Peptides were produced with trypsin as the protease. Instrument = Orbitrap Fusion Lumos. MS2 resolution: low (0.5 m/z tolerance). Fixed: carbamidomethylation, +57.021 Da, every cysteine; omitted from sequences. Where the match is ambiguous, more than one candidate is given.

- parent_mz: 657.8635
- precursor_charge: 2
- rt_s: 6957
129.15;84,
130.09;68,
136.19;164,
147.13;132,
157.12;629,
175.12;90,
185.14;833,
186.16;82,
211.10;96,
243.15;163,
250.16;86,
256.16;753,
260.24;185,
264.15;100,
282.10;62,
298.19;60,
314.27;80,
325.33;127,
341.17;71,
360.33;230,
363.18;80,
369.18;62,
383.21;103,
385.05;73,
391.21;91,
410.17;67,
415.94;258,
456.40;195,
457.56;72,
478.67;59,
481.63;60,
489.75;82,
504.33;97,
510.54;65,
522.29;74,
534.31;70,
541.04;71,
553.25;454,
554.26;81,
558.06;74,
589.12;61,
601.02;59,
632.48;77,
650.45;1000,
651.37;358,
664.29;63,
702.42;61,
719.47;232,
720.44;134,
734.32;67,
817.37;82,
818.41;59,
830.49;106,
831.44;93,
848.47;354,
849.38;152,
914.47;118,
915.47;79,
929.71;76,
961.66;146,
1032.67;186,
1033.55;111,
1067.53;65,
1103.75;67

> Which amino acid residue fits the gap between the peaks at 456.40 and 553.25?
The gap is 96.85, which matches proline (P), residue mass 97.05.

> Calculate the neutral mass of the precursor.
The value is 1313.712 Da, the product of (m/z − 1.00728) and 2.

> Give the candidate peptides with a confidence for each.
LAALES[Phospho]PPPVLK
Confidence: very strong

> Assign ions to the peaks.
- 147.13: y1
- 260.24: y2
- 456.40: y4
- 553.25: y5
- 650.45: y6
- 817.37: y7
- 185.14: b2
- 256.16: b3
- 369.18: b4
- 129.15: y1-H2O
- 243.15: y2-NH3
- 632.48: y6-H2O
- 719.47: y7-H3PO4
- 360.33: y7-H3PO4²⁺
- 848.47: y8-H3PO4
- 961.66: y9-H3PO4
- 1032.67: y10-H3PO4
- 1103.75: y11-H3PO4
- 664.29: b7-H3PO4
- 157.12: a2
- 734.32: a7
- 457.56: y4 13C
- 554.26: y5 13C
- 651.37: y6 13C
- 720.44: y7-H3PO4 13C
- 849.38: y8-H3PO4 13C
- 1033.55: y10-H3PO4 13C